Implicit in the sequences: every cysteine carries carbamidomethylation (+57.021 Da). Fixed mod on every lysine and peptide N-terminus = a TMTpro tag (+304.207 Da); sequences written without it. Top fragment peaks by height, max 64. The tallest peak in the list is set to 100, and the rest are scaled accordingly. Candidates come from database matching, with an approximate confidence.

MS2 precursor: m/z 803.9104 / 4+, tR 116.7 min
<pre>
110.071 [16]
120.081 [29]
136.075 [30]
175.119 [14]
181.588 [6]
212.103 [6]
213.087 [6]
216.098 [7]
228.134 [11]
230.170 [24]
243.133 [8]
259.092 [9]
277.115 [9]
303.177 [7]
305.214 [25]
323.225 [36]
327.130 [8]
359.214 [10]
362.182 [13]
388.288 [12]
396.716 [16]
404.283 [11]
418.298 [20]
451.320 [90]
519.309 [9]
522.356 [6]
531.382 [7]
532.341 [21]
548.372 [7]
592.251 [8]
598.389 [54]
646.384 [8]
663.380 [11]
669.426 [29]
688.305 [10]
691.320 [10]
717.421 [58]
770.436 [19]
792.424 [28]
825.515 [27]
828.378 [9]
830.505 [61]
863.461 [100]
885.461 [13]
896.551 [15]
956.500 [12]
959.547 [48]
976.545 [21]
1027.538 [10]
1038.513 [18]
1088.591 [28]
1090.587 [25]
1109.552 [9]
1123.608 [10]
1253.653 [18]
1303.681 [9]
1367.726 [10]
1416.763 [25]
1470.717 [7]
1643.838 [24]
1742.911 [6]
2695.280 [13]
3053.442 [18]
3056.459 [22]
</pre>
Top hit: unknown

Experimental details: The biological source of the sample is Mus musculus. Sample details: material: chondrocytes; extract: total protein (unenriched); fraction: 07. Peptides were produced with trypsin as the protease. Instrument for these spectra: Orbitrap Fusion Lumos.